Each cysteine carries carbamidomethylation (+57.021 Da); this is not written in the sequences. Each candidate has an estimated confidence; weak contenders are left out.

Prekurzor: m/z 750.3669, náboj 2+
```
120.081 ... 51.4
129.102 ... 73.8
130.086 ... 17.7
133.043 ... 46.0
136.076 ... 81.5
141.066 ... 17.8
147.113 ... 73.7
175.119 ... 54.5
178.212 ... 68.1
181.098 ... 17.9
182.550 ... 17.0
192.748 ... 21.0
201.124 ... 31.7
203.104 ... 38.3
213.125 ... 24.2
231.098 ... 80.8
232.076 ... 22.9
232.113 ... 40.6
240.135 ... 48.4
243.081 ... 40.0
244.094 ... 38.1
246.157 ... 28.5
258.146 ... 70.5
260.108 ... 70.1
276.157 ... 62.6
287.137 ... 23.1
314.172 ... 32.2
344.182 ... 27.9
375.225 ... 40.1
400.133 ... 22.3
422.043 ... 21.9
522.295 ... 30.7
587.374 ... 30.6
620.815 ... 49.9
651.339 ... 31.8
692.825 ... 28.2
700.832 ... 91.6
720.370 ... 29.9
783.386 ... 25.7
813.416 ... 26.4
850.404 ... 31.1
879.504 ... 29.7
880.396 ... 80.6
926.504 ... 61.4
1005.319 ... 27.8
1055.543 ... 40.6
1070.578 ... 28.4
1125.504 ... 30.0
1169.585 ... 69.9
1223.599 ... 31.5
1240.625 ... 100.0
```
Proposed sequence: VCANEFKEFVEK (very high, 99%)
Chemical formula: C67H102N16O21S | Calculated mass: 1498.7126 Da | Mass error: +4.4 ppm | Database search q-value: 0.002 | Protein match: General transcription factor 3C polypeptide 1 (GTF3C1, Q12789) | Location: 1362-1373 | Taxon: Homo sapiens | Measured neutral mass: 1498.719 Da
Ions assigned:
```
120.081 ... 51.4 [imm F]
129.102 ... 73.8 [y1-18]
130.086 ... 17.7 [y1-17]
133.043 ... 46.0 [imm C(cam)]
136.076 ... 81.5 [unknown]
141.066 ... 17.8 [unknown]
147.113 ... 73.7 [y1]
175.119 ... 54.5 [unknown]
178.212 ... 68.1 [unknown]
181.098 ... 17.9 [unknown]
182.550 ... 17.0 [unknown]
192.748 ... 21.0 [unknown]
201.124 ... 31.7 [unknown]
203.104 ... 38.3 [unknown]
213.125 ... 24.2 [unknown]
231.098 ... 80.8 [unknown]
232.076 ... 22.9 [internal CA]
232.113 ... 40.6 [a2]
240.135 ... 48.4 [unknown]
243.081 ... 40.0 [unknown]
244.094 ... 38.1 [internal NE]
246.157 ... 28.5 [unknown]
258.146 ... 70.5 [y2-18]
260.108 ... 70.1 [b2]
276.157 ... 62.6 [y2]
287.137 ... 23.1 [unknown]
314.172 ... 32.2 [unknown]
344.182 ... 27.9 [unknown]
375.225 ... 40.1 [y3]
400.133 ... 22.3 [unknown]
422.043 ... 21.9 [unknown]
522.295 ... 30.7 [y4]
587.374 ... 30.6 [unknown]
620.815 ... 49.9 [y10^2]
651.339 ... 31.8 [y5]
692.825 ... 28.2 [unknown]
700.832 ... 91.6 [y11^2]
720.370 ... 29.9 [unknown]
783.386 ... 25.7 [unknown]
813.416 ... 26.4 [unknown]
850.404 ... 31.1 [unknown]
879.504 ... 29.7 [unknown]
880.396 ... 80.6 [unknown]
926.504 ... 61.4 [y7]
1005.319 ... 27.8 [unknown]
1055.543 ... 40.6 [y8]
1070.578 ... 28.4 [unknown]
1125.504 ... 30.0 [b9]
1169.585 ... 69.9 [y9]
1223.599 ... 31.5 [y10-17]
1240.625 ... 100.0 [y10]
```

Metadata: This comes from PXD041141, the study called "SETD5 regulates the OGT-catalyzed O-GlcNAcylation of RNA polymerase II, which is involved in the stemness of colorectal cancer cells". The sample was sourced from Homo sapiens. The study asks how SETD5 drives stemness of colorectal cancer cells and whether it mediates OGT-catalyzed O-GlcNAcylation of RNA polymerase II. For mass spectrometry, Flag-tagged SETD5 was expressed in HEK293T cells together with OGT under OGA inhibitor (Thiamet-G) treatment, immunoprecipitated, and gel-digested to map its O-GlcNAcylation sites. The sample: strain: HEK293T; material: cells, anti-FLAG immunoprecipitate (SETD5 gel band); genotype: Flag-SETD5 and OGT overexpression; treatment: Thiamet-G (OGA inhibitor); extract: anti-FLAG immunoprecipitation, in-gel tryptic digest. Digested with trypsin. Spectra were acquired by HCD fragmentation; the instrument was Orbitrap Fusion Lumos.